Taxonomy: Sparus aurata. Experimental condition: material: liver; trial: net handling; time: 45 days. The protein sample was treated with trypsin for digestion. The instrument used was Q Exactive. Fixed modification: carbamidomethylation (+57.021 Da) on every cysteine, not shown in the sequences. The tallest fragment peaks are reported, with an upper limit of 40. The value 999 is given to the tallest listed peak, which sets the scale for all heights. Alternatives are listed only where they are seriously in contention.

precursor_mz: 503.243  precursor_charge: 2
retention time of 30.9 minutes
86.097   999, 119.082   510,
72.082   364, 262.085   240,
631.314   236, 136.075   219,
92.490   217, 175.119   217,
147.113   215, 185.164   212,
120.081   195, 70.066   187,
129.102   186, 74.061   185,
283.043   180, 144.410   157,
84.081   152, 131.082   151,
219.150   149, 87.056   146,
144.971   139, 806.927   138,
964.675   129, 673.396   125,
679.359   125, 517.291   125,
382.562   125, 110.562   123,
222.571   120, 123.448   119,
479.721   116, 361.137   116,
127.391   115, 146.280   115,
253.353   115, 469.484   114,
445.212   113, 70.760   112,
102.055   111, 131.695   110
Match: TCLDNLNR, 0.90
Elemental formula: C39H68N14O15S
Theoretical neutral mass: 1004.4709 Da
Intensity explained: 27%
Cleavages seen: 3 of 7
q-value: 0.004
Protein match: IQ motif containing GTPase activating protein 2 (IQGAP2, A0A671TM12)
Protein positions: 1537-1544
Residues whose order the peaks leave open: T1-C2, D4-N7
Explained peaks: 86.097 imm. L/I, 262.085 b2, 631.314 y5, 175.119 y1, 74.061 a1, 87.056 imm. N